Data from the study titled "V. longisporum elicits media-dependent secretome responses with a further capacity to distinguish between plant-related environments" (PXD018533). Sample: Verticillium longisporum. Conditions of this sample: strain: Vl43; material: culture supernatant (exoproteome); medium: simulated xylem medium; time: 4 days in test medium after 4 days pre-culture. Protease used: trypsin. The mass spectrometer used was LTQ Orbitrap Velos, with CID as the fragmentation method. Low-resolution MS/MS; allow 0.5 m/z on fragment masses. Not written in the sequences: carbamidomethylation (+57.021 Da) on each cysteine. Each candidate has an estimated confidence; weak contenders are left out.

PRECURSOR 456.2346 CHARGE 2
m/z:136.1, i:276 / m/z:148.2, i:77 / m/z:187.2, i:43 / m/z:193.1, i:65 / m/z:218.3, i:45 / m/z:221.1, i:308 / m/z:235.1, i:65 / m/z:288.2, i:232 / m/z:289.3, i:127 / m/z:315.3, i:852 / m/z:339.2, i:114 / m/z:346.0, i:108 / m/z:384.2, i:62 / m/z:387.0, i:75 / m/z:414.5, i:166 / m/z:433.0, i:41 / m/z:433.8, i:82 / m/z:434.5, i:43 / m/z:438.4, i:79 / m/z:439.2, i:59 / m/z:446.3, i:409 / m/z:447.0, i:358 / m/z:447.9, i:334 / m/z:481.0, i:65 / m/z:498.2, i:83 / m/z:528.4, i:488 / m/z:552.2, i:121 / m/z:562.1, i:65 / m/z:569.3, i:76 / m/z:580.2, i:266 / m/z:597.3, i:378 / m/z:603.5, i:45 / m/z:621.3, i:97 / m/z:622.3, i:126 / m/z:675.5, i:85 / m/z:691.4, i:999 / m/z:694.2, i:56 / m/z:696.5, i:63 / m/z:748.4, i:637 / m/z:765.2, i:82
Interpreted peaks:
  218.3 y2
  315.3 y3
  414.5 y4
  528.4 y5
  691.4 y6
  748.4 y7
  221.1 b2
  384.2 b3
  498.2 b4
  597.3 b5
  694.2 b6
  193.1 a2
  569.3 a5
  447.0 parent-H2O++
Likeliest peptide: YGYNVPAK (secure, 99%)
Error: -0.2 ppm
Share of listed intensity explained: 59%
Bonds covered: 6 of 7